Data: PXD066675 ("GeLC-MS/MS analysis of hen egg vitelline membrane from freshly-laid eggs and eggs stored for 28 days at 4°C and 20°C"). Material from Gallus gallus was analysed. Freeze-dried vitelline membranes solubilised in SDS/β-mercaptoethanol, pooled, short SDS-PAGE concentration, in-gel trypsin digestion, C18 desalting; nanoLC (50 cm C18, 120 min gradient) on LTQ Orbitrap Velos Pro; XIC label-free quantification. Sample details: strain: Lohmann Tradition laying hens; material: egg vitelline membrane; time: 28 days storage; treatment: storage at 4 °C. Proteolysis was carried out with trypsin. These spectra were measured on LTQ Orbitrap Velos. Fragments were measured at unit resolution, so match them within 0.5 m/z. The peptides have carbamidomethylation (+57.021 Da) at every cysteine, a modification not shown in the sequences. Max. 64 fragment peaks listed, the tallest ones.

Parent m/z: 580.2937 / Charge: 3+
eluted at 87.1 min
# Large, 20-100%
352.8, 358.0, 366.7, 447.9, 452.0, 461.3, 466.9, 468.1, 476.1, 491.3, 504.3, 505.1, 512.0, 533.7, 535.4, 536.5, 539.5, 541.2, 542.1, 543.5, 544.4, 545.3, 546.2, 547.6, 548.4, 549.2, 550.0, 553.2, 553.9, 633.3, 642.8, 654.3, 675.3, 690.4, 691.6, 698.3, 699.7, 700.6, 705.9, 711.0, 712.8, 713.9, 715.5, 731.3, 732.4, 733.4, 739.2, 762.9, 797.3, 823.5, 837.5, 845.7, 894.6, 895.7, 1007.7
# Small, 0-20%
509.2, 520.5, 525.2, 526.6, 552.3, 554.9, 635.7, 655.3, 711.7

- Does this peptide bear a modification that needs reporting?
  Yes, specifically oxidation on M9.

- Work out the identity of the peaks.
  690.4 → y6
837.5 → y7 +M[Oxidation]
894.6 → y8 +G
447.9 → y8^2
1007.7 → y9 +L
504.3 → y9^2
675.3 → y12^2 +NQV
739.2 → y13^2 +K
633.3 → b5
366.7 → b6^2 +V
452.0 → b8^2 +LG
525.2 → b9^2 +M[Oxidation]
797.3 → b14^2
732.4 → b6 or b13^2
895.7 → y8 M+1

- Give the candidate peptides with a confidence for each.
  DFKNQVLGM[Oxidation]LETAEK
Conf.: 0.99

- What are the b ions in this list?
  b5, b6, b8, b9 and b14.

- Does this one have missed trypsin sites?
  1, located after K3.

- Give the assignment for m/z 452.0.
  m/z 452.0 is labelled b8^2, which refers to the first 8 residues (DFKNQVLG), charge 2+.

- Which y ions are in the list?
  y6, y7, y8, y9, y12 and y13.